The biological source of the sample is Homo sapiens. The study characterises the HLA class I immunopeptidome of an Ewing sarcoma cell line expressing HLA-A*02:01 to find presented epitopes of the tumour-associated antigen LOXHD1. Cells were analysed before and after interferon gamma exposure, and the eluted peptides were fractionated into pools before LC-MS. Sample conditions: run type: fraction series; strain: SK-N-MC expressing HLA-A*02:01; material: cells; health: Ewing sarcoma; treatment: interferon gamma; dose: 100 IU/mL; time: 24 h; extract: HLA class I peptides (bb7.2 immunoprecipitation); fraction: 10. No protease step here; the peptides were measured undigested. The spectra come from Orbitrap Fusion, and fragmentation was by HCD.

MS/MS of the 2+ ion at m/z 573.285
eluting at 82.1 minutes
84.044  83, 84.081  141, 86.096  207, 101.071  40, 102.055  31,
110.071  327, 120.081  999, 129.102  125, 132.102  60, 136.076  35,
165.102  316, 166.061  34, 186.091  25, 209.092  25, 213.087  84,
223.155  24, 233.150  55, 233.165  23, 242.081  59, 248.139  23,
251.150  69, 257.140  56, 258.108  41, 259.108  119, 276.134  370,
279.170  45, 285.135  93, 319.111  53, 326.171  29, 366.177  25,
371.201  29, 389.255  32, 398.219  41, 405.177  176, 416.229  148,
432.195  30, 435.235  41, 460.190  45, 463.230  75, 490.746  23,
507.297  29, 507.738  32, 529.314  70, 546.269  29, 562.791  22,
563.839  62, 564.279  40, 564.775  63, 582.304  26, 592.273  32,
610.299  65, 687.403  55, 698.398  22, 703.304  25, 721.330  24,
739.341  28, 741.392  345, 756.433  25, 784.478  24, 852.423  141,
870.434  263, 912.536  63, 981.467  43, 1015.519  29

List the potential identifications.
  FQEPDIHFL, 99%

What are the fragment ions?
y1+ (132.102), y2+ (279.170), y3+ (416.229), y4+ (529.314), y6+ (741.392), y6++ (371.201), y7+ (870.434), b2+ (276.134), b3+ (405.177), b8++ (507.738), y3-H2O+ (398.219), y7-H2O+ (852.423), y8-NH3+ (981.467), y8-H2O++ (490.746), b2-NH3+ (259.108), a2+ (248.139), parent-H2O++ (564.279), parent-NH3++ (564.775), internal PD (213.087), internal IH-CO (223.155), internal IH (251.150), internal HF-CO (257.140), internal QE (258.108), internal HF (285.135), internal PDI (326.171), internal DIH (366.177), internal PDIH (463.230), internal PDIHF (610.299), immonium E-H2O (84.044), immonium L/I (86.096), immonium Q (101.071), immonium E (102.055), immonium H (110.071), immonium F (120.081)